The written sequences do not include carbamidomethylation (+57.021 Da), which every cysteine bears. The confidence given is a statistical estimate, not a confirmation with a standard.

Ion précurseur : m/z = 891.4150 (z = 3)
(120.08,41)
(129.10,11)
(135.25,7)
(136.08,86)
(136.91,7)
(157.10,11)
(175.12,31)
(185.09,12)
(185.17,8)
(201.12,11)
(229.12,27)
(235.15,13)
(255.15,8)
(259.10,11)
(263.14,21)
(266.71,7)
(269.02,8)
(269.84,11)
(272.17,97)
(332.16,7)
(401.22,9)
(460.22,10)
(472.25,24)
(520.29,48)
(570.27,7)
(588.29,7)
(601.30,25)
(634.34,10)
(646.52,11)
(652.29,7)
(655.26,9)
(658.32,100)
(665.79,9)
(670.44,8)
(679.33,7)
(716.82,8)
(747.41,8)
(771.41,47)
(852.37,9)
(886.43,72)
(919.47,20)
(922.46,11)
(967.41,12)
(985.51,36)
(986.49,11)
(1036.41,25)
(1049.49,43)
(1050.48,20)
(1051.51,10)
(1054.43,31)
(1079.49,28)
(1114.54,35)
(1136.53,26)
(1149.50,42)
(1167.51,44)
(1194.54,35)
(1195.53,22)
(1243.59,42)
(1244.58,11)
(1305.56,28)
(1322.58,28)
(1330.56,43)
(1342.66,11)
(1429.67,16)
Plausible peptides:
- AWQHEEADSLYVEEVDIGEAEPR | 0.99
Modified residues: none | Chemical formula: C116H170N30O43 | Theoretical neutral mass: 2671.2038 Da | Share of listed intensity explained: 62% | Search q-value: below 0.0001 | Source protein: Nucleic acid-binding, OB-fold-like protein (F24G16.250, Q9M1X8) | Residues: 119-141
Peaks accounted for:
| m/z | ion |
|---|---|
| 175.12 | y1 |
| 272.17 | y2 |
| 401.22 | y3 |
| 472.25 | y4 |
| 601.30 | y5 |
| 658.32 | y6 |
| 771.41 | y7 |
| 886.43 | y8 |
| 985.51 | y9 |
| 1114.54 | y10 |
| 1243.59 | y11 |
| 1342.66 | y12 |
| 652.29 | b5 |
| 852.37 | b7 |
| 967.41 | b8 |
| 1054.43 | b9 |
| 1167.51 | b10 |
| 1330.56 | b11 |
| 665.79 | b11++ |
| 255.15 | y2-NH3 |
| 1036.41 | b9-H2O |
| 1149.50 | b10-H2O |
| 201.12 | int SL |
| 229.12 | int VE |
| 235.15 | int YV-CO |
| 259.10 | int EE |
| 263.14 | int YV |
| 136.08 | Y immonium |

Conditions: The sample comes from Arabidopsis thaliana. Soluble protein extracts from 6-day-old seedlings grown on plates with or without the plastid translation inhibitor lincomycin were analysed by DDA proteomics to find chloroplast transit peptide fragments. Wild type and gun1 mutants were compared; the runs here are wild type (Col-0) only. Sample details: strain: Col-0; genotype: wild type; material: seedlings (cotyledons); treatment: lincomycin; time: 6 days after sowing; extract: soluble protein fraction. Protein cleavage by trypsin. The experiment used Q Exactive as its mass spectrometer.